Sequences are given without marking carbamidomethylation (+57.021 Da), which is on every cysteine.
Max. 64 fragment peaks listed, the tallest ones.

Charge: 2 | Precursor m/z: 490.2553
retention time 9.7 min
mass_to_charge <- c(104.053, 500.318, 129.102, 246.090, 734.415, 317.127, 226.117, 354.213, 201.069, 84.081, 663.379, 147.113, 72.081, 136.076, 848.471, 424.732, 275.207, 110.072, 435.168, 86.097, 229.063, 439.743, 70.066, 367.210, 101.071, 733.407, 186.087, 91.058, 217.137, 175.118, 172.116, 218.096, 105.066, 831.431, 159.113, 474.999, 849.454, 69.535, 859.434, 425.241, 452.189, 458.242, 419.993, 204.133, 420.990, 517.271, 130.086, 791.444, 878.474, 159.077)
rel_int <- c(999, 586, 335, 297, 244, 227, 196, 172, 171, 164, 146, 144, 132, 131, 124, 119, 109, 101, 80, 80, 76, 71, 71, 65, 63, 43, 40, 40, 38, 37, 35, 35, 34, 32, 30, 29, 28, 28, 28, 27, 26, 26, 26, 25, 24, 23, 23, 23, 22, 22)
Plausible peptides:
1. MNAYPQKK | almost certain, 99%
Theoretical neutral mass: 978.4957 Da
Intensity explained: 75%
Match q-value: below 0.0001
Matched peaks: 70.07 -> P immonium, 84.08 -> K-NH3 immonium, 101.07 -> Q immonium, 104.05 -> M immonium, 129.10 -> y1-H2O, 130.09 -> y1-NH3, 136.08 -> Y immonium, 147.11 -> y1, 186.09 -> NA internal, 218.10 -> a2, 226.12 -> PQ internal, 229.06 -> b2-NH3, 246.09 -> b2, 275.21 -> y2, 317.13 -> b3, 354.21 -> PQK internal, 424.73 -> y7 2+, 500.32 -> y4, 663.38 -> y5, 734.42 -> y6, 831.43 -> y7-NH3

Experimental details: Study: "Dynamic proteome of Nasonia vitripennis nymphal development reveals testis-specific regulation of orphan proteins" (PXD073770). Organism(s): Nasonia vitripennis. Enzyme used for proteolysis: trypsin. Source instrument: Q Exactive HF.